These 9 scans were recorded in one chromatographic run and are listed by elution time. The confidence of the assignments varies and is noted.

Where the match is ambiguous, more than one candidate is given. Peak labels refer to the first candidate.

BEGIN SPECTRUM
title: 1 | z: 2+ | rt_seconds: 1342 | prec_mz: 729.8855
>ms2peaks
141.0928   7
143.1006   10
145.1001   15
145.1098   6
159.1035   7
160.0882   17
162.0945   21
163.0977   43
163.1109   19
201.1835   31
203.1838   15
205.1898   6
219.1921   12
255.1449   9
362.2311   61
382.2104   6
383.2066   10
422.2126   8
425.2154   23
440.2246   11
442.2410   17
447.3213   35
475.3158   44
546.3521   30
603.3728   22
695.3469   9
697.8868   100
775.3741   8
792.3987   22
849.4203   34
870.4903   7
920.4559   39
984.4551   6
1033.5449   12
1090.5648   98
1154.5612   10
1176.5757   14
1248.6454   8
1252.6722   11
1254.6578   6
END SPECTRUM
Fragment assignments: 442.2410 y4; 984.4551 y10; 362.2311 b1 +[+304.2054]-G; 475.3158 b2 +L; 546.3521 b3 +A; 603.3728 b4 +G; 870.4903 b7 +PP[+15.9949]G; 255.1449 y2-NH3; 425.2154 y4-NH3; 695.3469 y7-CH4SO; 792.3987 y8-CH4SO; 849.4203 y9-CH4SO; 920.4559 y10-CH4SO; 447.3213 a2; 697.8868 parent-CH4SO^2
Sequences that fit:
1) [+304.2054]-GLAGPP[+15.9949]GM[+15.9949]P[+15.9949]GPR (fair, 65%)

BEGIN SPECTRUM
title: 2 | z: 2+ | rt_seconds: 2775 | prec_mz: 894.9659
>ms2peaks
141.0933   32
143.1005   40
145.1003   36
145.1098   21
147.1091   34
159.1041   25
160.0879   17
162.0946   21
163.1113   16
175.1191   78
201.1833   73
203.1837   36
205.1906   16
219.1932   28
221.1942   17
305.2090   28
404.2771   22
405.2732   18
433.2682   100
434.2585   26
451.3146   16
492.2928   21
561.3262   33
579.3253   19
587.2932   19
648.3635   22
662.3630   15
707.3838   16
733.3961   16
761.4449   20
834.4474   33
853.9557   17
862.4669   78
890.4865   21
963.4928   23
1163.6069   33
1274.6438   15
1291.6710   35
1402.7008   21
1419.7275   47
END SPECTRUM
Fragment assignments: 175.1191 y1 +R; 492.2928 y4 +FVA; 579.3253 y5 +S; 433.2682 b1 +[+304.2054]-Q; 561.3262 b2 +Q; 648.3635 b3 +S; 761.4449 b4 +L; 890.4865 b5 +E; 662.3630 y6-CH4SO; 733.3961 y7-CH4SO; 834.4474 y8-CH4SO; 963.4928 y9-CH4SO; 1163.6069 y11-CH4SO; 1291.6710 y12-CH4SO; 405.2732 a1; 862.4669 parent-CH4SO^2
Sequences that fit:
1) [+304.2054]-QQSLETAM[+15.9949]SFVAR isolated at M+1 (firm, 99%)
Share of listed intensity explained: 47% | Organism: Homo sapiens | Order not shown by the fragments: T6-M8, F10-A12

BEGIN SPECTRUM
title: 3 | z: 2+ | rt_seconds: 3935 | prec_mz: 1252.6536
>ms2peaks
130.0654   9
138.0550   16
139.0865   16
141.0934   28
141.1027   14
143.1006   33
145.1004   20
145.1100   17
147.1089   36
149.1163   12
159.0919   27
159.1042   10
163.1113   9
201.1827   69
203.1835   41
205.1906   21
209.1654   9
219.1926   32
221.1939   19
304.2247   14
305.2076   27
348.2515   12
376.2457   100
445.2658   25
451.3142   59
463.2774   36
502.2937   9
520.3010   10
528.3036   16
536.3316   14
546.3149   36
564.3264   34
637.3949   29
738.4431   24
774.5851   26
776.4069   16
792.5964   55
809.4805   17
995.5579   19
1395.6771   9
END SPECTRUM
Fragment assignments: 451.3142 y1 +K[+304.2054]; 637.3949 y2 +W; 738.4431 y3 +T; 809.4805 y4 +A; 995.5579 y5 +W; 376.2457 b1 +[+304.2054]-A; 463.2774 b2 +S; 564.3264 b3 +T; 776.4069 b5 +PN[+0.9840]; 1395.6771 b11; 445.2658 b2-H2O; 546.3149 b3-H2O; 348.2515 a1; 536.3316 a3; 159.0919 Imm-W
Sequences that fit:
1) [+304.2054]-ASTPN[+0.9840]GYDNGIIWATWK[+304.2054] isolated at M+1 (good, 85%)
Share of listed intensity explained: 45% | Organism: Homo sapiens | Order not shown by the fragments: P4-N5, G6-I11

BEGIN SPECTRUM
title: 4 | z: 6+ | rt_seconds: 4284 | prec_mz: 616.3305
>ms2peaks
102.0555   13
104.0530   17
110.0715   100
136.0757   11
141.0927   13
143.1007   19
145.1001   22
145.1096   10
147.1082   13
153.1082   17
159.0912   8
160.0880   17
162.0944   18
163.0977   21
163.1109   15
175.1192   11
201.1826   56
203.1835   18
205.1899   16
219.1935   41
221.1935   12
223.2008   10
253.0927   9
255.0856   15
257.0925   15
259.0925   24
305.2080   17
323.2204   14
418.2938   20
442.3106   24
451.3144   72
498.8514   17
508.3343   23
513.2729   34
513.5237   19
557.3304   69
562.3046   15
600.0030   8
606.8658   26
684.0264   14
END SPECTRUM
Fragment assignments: 451.3144 y1 +K[+304.2054]; 442.3106 y2^2 +K[+304.2054]; 498.8514 y3^2 +L; 418.2938 b1 +[+304.2054]-L; 557.3304 b7^2; 606.8658 b8^2 +V; 102.0555 Imm-E; 104.0530 Imm-M; 110.0715 Imm-H; 305.2080 whole tag
Sequences that fit:
1) [+304.2054]-LVRPEVDVMC[+57.0215]TAFHDN[+0.9840]EETFLK[+304.2054]K[+304.2054] isolated at M+1 (tentative, 50%)
2) [+304.2054]-LVRPEVDVMC[+57.0215]TAFHDNEETFLK[+304.2054]K[+304.2054] isolated at M+2 (speculative, 20%)
The 1 Da shift has two readings: isotope or deamidation.

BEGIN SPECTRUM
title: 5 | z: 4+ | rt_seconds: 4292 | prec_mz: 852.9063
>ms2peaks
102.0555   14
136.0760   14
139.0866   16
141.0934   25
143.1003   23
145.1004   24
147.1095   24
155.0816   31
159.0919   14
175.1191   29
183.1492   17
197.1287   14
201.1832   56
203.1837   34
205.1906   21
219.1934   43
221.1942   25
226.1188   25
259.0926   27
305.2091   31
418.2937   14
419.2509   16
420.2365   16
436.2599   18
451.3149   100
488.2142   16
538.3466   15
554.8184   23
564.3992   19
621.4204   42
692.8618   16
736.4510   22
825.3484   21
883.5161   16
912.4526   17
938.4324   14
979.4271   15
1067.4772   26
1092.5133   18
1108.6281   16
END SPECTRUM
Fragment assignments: 451.3149 y1 +K[+304.2054]; 564.3992 y2 +L; 621.4204 y3 +G; 736.4510 y4 +D; 883.5161 y5 +F; 1108.6281 y8 +PGA; 554.8184 y8^2; 692.8618 y10^2 +FE; 420.2365 b1 +[+304.2054]-N[+0.9840]; 825.3484 b4 +MNC[+57.0215]; 938.4324 b5 +I; 1067.4772 b6 +E; 226.1188 internal-PGA; 488.2142 internal-PGAFD; 102.0555 Imm-E; 305.2091 whole tag
Sequences that fit:
1) [+304.2054]-N[+0.9840]MNC[+57.0215]IEMGGNPLENSGFEPGAFDGLK[+304.2054] isolated at M+1 (tentative, 55%)
2) [+304.2054]-NMN[+0.9840]C[+57.0215]IEMGGNPLENSGFEPGAFDGLK[+304.2054] isolated at M+1 (speculative, 30%)
Organism: Homo sapiens

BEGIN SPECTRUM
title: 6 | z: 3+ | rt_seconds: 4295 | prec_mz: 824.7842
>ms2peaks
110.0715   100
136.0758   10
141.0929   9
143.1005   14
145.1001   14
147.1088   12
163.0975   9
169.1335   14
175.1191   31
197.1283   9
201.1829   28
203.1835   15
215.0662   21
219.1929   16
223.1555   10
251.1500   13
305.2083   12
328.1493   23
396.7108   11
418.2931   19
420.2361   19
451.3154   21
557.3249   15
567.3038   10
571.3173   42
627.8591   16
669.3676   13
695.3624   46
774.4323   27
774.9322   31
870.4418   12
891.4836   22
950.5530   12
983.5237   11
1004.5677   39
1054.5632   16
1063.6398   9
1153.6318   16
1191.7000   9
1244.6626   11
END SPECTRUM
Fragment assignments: 175.1191 y1 +R; 420.2361 b1 +[+304.2054]-D; 567.3038 b2 +F; 695.3624 b3 +Q; 891.4836 b5 +PV; 1004.5677 b6 +L; 571.3173 b7^2 +H; 627.8591 b8^2 +L; 669.3676 y7-CH4SO; 870.4418 y9-CH4SO; 983.5237 y10-CH4SO; 1054.5632 y11-CH4SO; 1153.6318 y12-CH4SO; 169.1335 internal-PV-CO; 197.1283 internal-PV; 223.1555 internal-LH-CO; 251.1500 internal-LH; 110.0715 Imm-H
Sequences that fit:
1) [+304.2054]-DFQPVLHLVALNSPLSGGM[+15.9949]R isolated at M+1 (tentative, 55%)
2) [+304.2054]-DFQPVLHLVALNSP[+15.9949]LSGGMR isolated at M+1 (speculative, 30%)
Positional isomers that this scan does not fully resolve.
Organism: Homo sapiens

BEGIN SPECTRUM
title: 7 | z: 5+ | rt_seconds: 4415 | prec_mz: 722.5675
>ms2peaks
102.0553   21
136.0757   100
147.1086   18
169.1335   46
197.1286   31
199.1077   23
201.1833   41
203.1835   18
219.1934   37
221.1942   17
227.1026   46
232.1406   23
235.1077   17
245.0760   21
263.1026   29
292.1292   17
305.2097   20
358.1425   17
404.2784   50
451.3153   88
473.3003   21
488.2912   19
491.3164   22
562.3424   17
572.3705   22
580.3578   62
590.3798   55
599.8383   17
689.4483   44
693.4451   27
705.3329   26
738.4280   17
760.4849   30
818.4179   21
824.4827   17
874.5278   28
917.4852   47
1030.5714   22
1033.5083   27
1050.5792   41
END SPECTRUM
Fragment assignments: 451.3153 y1 +K[+304.2054]; 580.3578 y2 +E; 693.4451 y3 +L; 824.4827 y4 +M; 1050.5792 y6 +PE; 404.2784 b1 +[+304.2054]-V; 491.3164 b2 +S; 590.3798 b3 +V; 689.4483 b4 +V; 760.4849 b5 +A; 874.5278 b6 +N; 562.3424 y2-H2O; 473.3003 b2-H2O; 572.3705 b3-H2O; 169.1335 internal-PV-CO; 197.1286 internal-PV; 199.1077 internal-TP; 227.1026 internal-PE; 235.1077 internal-FD-CO; 245.0760 internal-DE; 263.1026 internal-FD; 292.1292 internal-YQ; 358.1425 internal-PEM; 102.0553 Imm-E; 136.0757 Imm-Y; 305.2097 whole tag
Sequences that fit:
1) [+304.2054]-VSVVANTPSGPVEAFDFDEYQPEMLEK[+304.2054] isolated at M+2 (good, 85%)
Share of listed intensity explained: 72% | Organism: Homo sapiens | Order not shown by the fragments: T7-Q21, P22-E23

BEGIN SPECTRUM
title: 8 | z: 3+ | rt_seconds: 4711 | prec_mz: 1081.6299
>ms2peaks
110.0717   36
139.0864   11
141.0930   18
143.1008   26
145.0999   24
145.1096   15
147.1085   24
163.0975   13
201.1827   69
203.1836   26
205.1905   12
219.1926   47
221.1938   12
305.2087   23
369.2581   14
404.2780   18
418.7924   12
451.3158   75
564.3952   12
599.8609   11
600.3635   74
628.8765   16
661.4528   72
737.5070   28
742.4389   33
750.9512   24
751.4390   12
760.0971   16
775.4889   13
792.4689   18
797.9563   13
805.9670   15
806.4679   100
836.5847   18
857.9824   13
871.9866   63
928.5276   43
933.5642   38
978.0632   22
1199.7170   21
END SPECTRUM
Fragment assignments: 451.3158 y1 +K[+304.2054]; 564.3952 y2 +L; 661.4528 y3 +P; 775.4889 y4 +N; 933.5642 y6 +GT; 737.5070 b1 +[+304.2054]-K[+304.2054]; 369.2581 b1^2; 836.5847 b2 +V; 418.7924 b2^2; 1199.7170 b5 +TFN[+0.9840]; 600.3635 b5^2; 628.8765 b6^2 +G; 742.4389 b8^2 +LN; 806.4679 b9^2 +Q; 871.9866 b10^2 +M; 928.5276 b11^2 +I; 978.0632 b12^2 +V; 797.9563 b9-NH3^2; 305.2087 whole tag
Sequences that fit:
1) [+304.2054]-K[+304.2054]VTFN[+0.9840]GLNQMIVIELGTNPLK[+304.2054] (good, 95%)
Share of listed intensity explained: 60% | Organism: Homo sapiens | Order not shown by the fragments: T3-N5, L7-N8, I13-L15, G16-T17

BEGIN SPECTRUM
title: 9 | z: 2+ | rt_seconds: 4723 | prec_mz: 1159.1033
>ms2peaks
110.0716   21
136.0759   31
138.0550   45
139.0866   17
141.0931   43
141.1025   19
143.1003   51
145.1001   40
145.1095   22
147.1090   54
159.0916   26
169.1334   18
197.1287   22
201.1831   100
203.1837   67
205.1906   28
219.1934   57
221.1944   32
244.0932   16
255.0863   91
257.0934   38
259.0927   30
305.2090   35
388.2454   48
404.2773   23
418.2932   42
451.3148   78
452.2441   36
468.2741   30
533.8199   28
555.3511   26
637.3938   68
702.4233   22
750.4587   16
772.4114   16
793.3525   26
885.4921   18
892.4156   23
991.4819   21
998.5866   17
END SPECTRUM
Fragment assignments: 451.3148 y1 +K[+304.2054]; 637.3938 y2 +W; 452.2441 b1 +[+304.2054]-M[+15.9949]; 772.4114 b5-CH4SO; 885.4921 b6-CH4SO; 998.5866 b7-CH4SO; 159.0916 Imm-W
Sequences that fit:
1) [+304.2054]-M[+15.9949]GPTELLIEMEDWK[+304.2054] isolated at M+1 (speculative, 30%)

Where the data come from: The sample was obtained from Homo sapiens. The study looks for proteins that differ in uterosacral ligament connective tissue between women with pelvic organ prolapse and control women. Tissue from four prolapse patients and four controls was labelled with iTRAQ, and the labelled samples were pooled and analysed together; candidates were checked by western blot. Recorded for this sample: material: uterosacral ligament connective tissue. Digest: trypsin. Data acquired on Q Exactive.